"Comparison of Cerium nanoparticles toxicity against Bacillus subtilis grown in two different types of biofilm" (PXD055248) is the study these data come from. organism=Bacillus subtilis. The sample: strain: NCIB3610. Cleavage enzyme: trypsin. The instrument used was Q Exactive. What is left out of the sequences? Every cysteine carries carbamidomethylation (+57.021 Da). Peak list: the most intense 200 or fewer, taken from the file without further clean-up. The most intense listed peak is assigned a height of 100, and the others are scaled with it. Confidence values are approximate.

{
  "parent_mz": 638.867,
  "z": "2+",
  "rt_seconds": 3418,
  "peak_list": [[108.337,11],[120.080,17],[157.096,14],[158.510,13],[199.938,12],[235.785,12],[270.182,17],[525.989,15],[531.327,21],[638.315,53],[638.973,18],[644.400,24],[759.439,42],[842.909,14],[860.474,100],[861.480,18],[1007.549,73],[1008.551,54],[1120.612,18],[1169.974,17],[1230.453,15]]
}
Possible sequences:
1. GVIFTDILTAAR - very strong, 99%
Molecular formula: C58H97N15O17; Share of listed intensity explained: 69%; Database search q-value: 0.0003; Protein match: Iron-sulfur cluster assembly protein SufD (sufD, O32165); Measured neutral mass: 1275.719 Da; Residues whose order the peaks leave open: G1-V2, L8-R12
Fragment assignments: y5 (531.327), y6 (644.400), y7 (759.439), y8 (860.474), y9 (1007.549), y10 (1120.612), b2 (157.096), b3 (270.182), imm F (120.080), y8 iso1 (861.480), y9 iso1 (1008.551)